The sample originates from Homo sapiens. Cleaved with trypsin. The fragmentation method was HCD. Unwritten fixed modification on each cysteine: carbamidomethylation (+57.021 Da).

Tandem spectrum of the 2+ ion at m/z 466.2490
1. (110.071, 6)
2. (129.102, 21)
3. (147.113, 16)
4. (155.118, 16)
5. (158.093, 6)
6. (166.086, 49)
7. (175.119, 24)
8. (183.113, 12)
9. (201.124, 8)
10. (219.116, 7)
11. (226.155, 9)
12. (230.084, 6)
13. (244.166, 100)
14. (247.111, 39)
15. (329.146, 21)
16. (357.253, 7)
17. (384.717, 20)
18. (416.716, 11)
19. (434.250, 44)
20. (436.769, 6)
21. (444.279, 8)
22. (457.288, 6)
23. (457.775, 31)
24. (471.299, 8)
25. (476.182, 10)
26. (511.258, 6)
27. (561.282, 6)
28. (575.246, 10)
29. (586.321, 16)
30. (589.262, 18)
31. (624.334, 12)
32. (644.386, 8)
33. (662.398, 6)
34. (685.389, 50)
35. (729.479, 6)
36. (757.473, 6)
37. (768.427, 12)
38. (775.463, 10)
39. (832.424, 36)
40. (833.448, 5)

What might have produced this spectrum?
VM[Oxidation]VDNIPK
Confidence: 99%

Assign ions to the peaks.
y1 = 147.113, y2 = 244.166, y3 = 357.253, y5 = 586.321, y6 = 685.389, y7 = 832.424, y7 2+ = 416.716, b2 = 247.111, b5 = 575.246, y1-H2O = 129.102, y2-H2O = 226.155, y7-CH4SO = 768.427, y7-CH4SO 2+ = 384.717, b2-CH4SO = 183.113, b6-CH4SO = 624.334, a2 = 219.116, precursor-CH4SO 2+ = 434.250, internal VDN = 329.146, internal M[Oxidation]VDN = 476.182

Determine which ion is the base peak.
m/z 244.166 is y2: the last 2 residues (PK), charge 1+.

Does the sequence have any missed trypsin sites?
No, none.

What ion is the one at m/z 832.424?
The peak at m/z 832.424 is the ion y7, which here means the last 7 residues (MVDNIPK), charge 1+.